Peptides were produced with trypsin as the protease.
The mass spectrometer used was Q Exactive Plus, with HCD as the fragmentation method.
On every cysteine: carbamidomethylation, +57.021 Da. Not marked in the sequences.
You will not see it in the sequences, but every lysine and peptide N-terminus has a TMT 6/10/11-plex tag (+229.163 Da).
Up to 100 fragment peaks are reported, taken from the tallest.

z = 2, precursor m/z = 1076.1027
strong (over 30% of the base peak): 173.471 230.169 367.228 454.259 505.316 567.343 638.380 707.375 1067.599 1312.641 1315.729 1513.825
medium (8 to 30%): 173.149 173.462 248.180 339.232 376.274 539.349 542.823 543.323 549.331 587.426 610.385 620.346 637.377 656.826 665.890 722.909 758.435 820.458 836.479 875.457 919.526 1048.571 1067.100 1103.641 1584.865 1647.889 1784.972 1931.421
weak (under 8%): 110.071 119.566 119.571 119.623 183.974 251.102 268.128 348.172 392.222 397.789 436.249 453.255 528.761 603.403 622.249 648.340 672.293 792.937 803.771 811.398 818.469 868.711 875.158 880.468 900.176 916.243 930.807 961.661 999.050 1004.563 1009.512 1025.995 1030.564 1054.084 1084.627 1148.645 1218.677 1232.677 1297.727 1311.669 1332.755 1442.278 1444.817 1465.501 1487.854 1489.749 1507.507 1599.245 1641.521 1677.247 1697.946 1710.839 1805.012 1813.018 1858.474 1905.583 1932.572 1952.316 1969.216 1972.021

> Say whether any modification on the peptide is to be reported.
No, none.

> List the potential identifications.
HSIAPTPAVEVLSDEK, 0.99

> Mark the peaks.
* 638.38 = b4
* 567.34 = b3
* 1513.83 = y12
* 230.17 = intact tag
* 454.26 = b2
* 505.32 = y2
* 1315.73 = y10
* 367.23 = b1
* 1067.60 = precursor-NH3^2
* 707.38 = y4
* 376.27 = y1
* 1584.87 = y13
* 820.46 = y5
* 836.48 = b6
* 1067.10 = precursor-H2O^2
* 1048.57 = y7
* 549.33 = b3-H2O
* 339.23 = a1
* 539.35 = a3
* 919.53 = y6
* 1784.97 = y15
* 610.39 = a4
* 1103.64 = b9
* 543.32 = b9-H2O^2
* 620.35 = y3
* 818.47 = b6-H2O
* 1232.68 = b10
* 436.25 = b2-H2O
* 1444.82 = b12
* 1297.73 = y10-H2O
* 1030.56 = y7-H2O
* 792.94 = y13^2
* 1004.56 = b8
* 1697.95 = y14
* 110.07 = imm. H
* 1218.68 = y9

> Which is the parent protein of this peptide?
NAD-specific glutamate dehydrogenase (CTHT_0027020, G0S6V6, Chaetomium thermophilum), residues 504 to 519.

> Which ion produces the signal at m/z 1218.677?
The peak at m/z 1218.677 belongs to y9, i.e. the last 9 residues (AVEVLSDEK), charge 1+.